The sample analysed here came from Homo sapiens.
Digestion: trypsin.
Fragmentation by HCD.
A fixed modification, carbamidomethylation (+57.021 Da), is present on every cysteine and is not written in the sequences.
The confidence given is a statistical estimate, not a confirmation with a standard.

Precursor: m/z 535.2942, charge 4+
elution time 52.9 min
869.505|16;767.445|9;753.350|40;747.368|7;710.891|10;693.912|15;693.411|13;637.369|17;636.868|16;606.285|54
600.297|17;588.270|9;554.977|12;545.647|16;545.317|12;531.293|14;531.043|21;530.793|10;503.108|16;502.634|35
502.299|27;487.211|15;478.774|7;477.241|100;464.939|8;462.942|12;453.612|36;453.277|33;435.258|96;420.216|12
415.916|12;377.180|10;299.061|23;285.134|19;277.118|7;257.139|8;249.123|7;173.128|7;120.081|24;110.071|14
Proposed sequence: HFMAIFKGKLVIFEGGTSR
Match confidence: near certain
Close rivals: none
Modified residues: none
Formula: C100H156N26O24S
Cleavages seen: 10 of 18
Matched peaks: 110.071 (imm. H) | 120.081 (imm. F) | 249.123 (internal-FE-CO) | 257.139 (a2) | 277.118 (internal-FE) | 285.134 (b2) | 377.180 (y7++) | 420.216 (y4) | 477.241 (y5) | 487.211 (b4) | 530.793 (b9++) | 531.043 (precursor-NH3++++) | 531.293 (precursor-NH3++++ isotope) | 588.270 (y6-H2O) | 600.297 (b5) | 606.285 (y6) | 636.868 (b11++) | 637.369 (b11++ isotope) | 693.411 (b12++) | 693.912 (b12++ isotope) | 747.368 (b6) | 753.350 (y7)